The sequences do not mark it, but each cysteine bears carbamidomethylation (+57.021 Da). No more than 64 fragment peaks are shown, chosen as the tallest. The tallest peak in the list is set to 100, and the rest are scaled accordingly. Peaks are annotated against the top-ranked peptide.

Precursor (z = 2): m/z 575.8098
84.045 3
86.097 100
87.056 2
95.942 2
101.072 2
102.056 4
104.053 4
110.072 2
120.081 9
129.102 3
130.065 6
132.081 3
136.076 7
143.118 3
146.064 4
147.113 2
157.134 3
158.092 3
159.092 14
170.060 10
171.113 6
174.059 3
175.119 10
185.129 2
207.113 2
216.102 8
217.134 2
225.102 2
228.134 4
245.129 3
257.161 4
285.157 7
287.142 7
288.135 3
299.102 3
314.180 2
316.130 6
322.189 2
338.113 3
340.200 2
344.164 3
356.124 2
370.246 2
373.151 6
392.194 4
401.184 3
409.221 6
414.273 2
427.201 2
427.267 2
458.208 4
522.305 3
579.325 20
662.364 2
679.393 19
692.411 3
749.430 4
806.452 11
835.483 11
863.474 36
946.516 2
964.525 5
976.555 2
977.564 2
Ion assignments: 175.119 is y1+ +R | 679.393 is y5+ | 340.200 is y5++ | 835.483 is y7+ +GV | 964.525 is y8+ +E | 316.130 is b2+ +WE | 373.151 is b3+ +G | 158.092 is y1-NH3+ | 662.364 is y5-NH3+ | 946.516 is y8-H2O+ | 288.135 is a2+ | 217.134 is int(PF-CO) | 245.129 is int(PF) | 392.194 is int(PFF) | 84.045 is E-H2O immonium | 86.097 is L/I immonium | 102.056 is E immonium | 120.081 is F immonium | 159.092 is W immonium
Suggested sequence: WEGVPFFLR (very high, 99%)
Elemental formula: C58H79N13O12 | Mass error: +6.9 ppm | Intensity explained: 49% | Bonds covered: 5 of 8 | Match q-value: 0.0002

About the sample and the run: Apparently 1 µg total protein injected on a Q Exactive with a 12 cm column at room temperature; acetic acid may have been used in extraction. Protein cleavage by trypsin. Acquired with HCD fragmentation.